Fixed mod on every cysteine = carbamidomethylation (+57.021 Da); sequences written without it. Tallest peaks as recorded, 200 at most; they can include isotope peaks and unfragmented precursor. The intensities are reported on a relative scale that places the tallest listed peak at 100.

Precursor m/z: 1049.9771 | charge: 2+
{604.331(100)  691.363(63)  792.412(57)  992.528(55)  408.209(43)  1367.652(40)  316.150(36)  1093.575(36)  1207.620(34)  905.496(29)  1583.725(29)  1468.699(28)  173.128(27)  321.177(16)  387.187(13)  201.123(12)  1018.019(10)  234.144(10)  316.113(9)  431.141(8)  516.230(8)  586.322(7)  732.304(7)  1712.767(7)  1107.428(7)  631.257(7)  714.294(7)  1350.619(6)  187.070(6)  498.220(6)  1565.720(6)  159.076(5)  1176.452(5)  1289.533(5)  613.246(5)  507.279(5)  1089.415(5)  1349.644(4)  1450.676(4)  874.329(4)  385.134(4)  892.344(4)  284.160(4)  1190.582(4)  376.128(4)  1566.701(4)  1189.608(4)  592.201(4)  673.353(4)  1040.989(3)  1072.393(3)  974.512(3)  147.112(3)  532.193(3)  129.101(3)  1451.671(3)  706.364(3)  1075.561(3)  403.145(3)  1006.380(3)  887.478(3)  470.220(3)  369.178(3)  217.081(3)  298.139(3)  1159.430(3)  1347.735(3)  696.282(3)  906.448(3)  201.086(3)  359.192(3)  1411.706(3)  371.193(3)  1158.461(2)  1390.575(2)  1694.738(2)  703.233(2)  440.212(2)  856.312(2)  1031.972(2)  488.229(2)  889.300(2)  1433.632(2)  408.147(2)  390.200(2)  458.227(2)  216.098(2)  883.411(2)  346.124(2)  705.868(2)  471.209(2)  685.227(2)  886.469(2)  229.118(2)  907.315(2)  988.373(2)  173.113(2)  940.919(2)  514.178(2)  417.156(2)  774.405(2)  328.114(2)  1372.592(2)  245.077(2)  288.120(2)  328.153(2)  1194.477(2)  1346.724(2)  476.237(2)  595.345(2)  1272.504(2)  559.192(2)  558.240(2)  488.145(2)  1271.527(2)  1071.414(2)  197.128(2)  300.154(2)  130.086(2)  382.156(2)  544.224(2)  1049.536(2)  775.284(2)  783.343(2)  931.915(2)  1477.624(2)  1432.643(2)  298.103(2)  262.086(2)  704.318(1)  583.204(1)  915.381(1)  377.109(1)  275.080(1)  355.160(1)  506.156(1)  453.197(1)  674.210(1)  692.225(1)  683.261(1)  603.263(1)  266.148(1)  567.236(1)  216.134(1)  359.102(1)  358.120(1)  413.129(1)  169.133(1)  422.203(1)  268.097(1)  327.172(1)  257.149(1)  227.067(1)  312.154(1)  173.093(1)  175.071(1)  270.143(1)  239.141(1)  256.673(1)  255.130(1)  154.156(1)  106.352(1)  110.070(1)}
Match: SLDAEDTCNTSLTSPVSSSK
P(correct): 99%
Modified residues: only the fixed ones | Molecular formula: C83H139N23O38S | Calculated monoisotopic mass: 2097.9372 Da | Error: +1.2 ppm | Matched intensity: 85% | From protein: Variant 2, Protein NEOXANTHIN-DEFICIENT 1 (KIW84_010045, A0A9D5BDR4) | Taxon: Pisum sativum | Measured neutral mass: 2097.940 Da | Order not fixed by the main ion series: S1-L2
What each peak is:
y(1)	147.112
y(2)	234.144
y(3)	321.177
y(4)	408.209
y(5)	507.279
y(6)	604.331
y(7)	691.363
y(8)	792.412
y(9)	905.496
y(10)	992.528
y(11)	1093.575
y(12)	1207.620
y(13)	1367.652
y(14)	1468.699
y(15)	1583.725
y(16)	1712.767
b(2)	201.123
b(3)	316.150
b(4)	387.187
b(5)	516.230
b(6)	631.257
b(7)	732.304
b(8)	892.344
b(9)	1006.380
b(10)	1107.428
y(1)-H2O	129.101
y(1)-NH3	130.086
y(2)-H2O	216.134
y(4)-H2O	390.200
y(6)-H2O	586.322
y(7)-H2O	673.353
y(8)-H2O	774.405
y(9)-H2O	887.478
y(10)-H2O	974.512
y(11)-H2O	1075.561
y(12)-H2O	1189.608
y(12)-NH3	1190.582
y(13)-H2O	1349.644
y(13)-NH3	1350.619
y(14)-H2O	1450.676
y(15)-H2O	1565.720
y(15)-NH3	1566.701
y(18)-H2O 2+	940.919
b(3)-H2O	298.139
b(4)-H2O	369.178
b(5)-H2O	498.220
b(6)-H2O	613.246
b(7)-H2O	714.294
b(8)-H2O	874.329
b(9)-H2O	988.373
b(10)-H2O	1089.415
b(11)-H2O	1176.452
b(12)-H2O	1289.533
b(13)-H2O	1390.575
b(14)-H2O	1477.624
a(2)	173.128
a(4)	359.192
a(6)	603.263
int(DA-CO)	159.076
int(PV-CO)	169.133
int(AE-CO)	173.093
int(SS)	175.071
int(DA)	187.070
int(PV)	197.128
int(AE)	201.086
int(NT)	216.098
int(DT)	217.081
int(ED-H2O)	227.067
int(LD)	229.118
int(ED)	245.077
int(TC)	262.086
int(SPV-H2O)	266.148
int(CN)	275.080
int(SPV)	284.160
int(DAE-H2O)	298.103
int(LDA)	300.154
int(DAE)	316.113
int(EDT-H2O)	328.114
int(EDT)	346.124
int(TCN-H2O)	358.120
int(SPVS)	371.193
int(TCN)	376.128
int(DAED)	431.141
int(PVSSS)	458.227
int(EDTC)	506.156
y(14)-H2O 13C	1451.671

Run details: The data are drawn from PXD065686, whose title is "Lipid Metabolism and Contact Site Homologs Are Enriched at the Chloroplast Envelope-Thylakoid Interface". The sample under study is from Lathyrus oleraceus. The sample: material: chloroplast membrane fraction; extract: sucrose gradient membrane fraction, in-gel tryptic digest. Digestion enzyme: trypsin. Instrument for these spectra: Orbitrap Eclipse.